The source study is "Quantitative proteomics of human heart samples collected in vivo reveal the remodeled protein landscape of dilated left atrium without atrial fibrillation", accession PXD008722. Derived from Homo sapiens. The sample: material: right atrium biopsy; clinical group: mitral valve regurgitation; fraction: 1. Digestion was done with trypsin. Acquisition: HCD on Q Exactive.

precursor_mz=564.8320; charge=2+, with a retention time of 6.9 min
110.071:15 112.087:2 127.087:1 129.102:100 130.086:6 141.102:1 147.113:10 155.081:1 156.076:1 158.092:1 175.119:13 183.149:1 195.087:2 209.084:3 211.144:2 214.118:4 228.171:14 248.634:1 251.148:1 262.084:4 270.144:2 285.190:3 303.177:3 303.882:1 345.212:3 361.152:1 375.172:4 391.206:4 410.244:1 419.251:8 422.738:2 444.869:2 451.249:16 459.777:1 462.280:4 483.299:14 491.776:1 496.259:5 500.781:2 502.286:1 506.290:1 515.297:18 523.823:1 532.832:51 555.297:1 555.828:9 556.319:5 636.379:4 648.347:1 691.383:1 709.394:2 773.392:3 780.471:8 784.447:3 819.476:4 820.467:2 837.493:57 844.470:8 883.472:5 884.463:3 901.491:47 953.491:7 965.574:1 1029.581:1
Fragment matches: y1+ +K = 147.11, y3+ +PT = 345.21, y5+ +RM(ox) = 648.35, y7+ +PV = 844.47, y7++ = 422.74, y8+ +G = 901.49, y8++ = 451.25, y9+ +K = 1029.58, y9++ = 515.30, b2+ +VK = 228.17, b3+ +G = 285.19, b7+ = 784.45, b9++ +PT = 491.78, y1-H2O+ = 129.10, y1-NH3+ = 130.09, y7-CH4SO+ = 780.47, y8-CH4SO+ = 837.49, y8-H2O+ = 883.47, y8-NH3+ = 884.46, y8-CH4SO++ = 419.25, y9-CH4SO++ = 483.30, y9-H2O++ = 506.29, b2-NH3+ = 211.14, p-CH4SO++ = 532.83, p-H2O++ = 555.83, p-NH3++ = 556.32, imm R-NH3 = 112.09
Candidates, best first:
#1 VKGPVRM(ox)PTK (prob. 99%)
Mods: oxidation on M7
Molecular formula: C49H89N15O13S
Calculated monoisotopic mass: 1127.6485 Da
Intensity explained: 79%
Cleavages seen: 6 of 9
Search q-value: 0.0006
Protein: Small ribosomal subunit protein uS10 (RPS20, P60866)
Location: 50-59
Species: Homo sapiens